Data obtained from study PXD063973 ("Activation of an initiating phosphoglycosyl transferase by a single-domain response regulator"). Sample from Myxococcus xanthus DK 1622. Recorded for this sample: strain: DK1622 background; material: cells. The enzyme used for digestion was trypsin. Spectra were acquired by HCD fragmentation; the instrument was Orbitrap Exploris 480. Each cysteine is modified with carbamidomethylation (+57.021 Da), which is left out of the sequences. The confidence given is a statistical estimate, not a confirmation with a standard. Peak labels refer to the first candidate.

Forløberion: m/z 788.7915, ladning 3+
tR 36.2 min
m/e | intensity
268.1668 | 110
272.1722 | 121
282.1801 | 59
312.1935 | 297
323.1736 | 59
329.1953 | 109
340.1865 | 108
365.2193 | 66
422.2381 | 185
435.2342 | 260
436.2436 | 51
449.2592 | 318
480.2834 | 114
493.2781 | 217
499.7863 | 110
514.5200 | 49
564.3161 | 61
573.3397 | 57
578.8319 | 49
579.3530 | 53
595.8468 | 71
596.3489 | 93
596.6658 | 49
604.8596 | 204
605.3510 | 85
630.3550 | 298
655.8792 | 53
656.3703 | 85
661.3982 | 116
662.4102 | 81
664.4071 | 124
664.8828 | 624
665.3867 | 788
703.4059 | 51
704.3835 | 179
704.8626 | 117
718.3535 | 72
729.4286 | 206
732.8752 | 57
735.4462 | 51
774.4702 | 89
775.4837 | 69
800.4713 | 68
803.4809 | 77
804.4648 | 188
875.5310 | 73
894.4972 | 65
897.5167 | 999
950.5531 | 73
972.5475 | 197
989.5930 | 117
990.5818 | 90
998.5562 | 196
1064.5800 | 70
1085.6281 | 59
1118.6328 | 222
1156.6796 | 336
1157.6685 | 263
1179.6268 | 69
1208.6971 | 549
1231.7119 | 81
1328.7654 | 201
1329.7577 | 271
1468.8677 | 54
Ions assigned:
573.3397: y5
630.3550: y6 +G
729.4286: y7 +V
365.2193: y7^2
800.4713: y8 +A
897.5167: y9 +P
449.2592: y9^2
998.5562: y10 +T
499.7863: y10^2
1208.6971: y12 +PL
604.8596: y12^2
323.1736: b4
422.2381: b5 +V
493.2781: b6 +A
703.4059: b8 +PL
804.4648: b9 +T
972.5475: b11 +PA
1085.6281: b12 +I
1156.6796: b13 +A
595.8468: y12-H2O^2
596.3489: y12-NH3^2
268.1668: internal-PAV
282.1801: internal-APL
312.1935: internal-PLT
480.2834: internal-PLTPA
579.3530: internal-PLTPAV
Putative peptide: GPPAVAPLTPAIAPLTPAVGSTPLR
Chance of being right: 0.98
PTMs: none
Elemental formula: C109H182N28O30
Monoisotopic mass: 2363.3577 Da
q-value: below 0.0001
Protein: Uncharacterized protein (MXAN_0371, Q1DFC8)
Location: 184-208
Neutral mass: 2363.353 Da
Stretches of unproven order: G1-A4, P7-L8, P10-A11, P14-L15, S21-R25